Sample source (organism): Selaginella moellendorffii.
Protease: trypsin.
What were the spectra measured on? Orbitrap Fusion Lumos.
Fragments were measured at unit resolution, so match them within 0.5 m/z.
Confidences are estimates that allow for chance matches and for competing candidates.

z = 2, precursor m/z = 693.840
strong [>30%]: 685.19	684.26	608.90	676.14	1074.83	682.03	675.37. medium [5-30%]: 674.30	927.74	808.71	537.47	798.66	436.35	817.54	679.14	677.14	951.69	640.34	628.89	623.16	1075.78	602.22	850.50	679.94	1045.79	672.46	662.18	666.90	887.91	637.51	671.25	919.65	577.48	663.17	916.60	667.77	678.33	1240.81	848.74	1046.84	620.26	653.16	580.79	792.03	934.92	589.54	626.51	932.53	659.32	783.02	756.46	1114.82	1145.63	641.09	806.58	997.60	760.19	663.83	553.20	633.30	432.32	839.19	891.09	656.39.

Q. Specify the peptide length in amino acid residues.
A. Number of residues: 13.

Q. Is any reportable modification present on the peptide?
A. Yes. Present: oxidation on M12.

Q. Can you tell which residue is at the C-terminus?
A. It is lysine (K).

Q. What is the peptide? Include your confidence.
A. {"AVAAFENFTAAM[+15.9949]K": 0.99}

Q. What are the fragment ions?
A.
685.19,p-H2O 2+
608.90,y11 2+
1074.83,y9
927.74,y8
537.47,y5
798.66,y7
436.35,y4
951.69,b9
850.50,b8
1240.81,b12
589.54,b6
1145.63,y10

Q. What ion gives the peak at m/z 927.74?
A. mz=927.74; ion=y8; description=the last 8 residues (ENFTAAMK), charge 1+

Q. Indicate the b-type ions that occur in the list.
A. b6, b8, b9 and b12.

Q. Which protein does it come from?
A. Lipoxygenase (LOX11, D8R2L3), residues 782 to 794.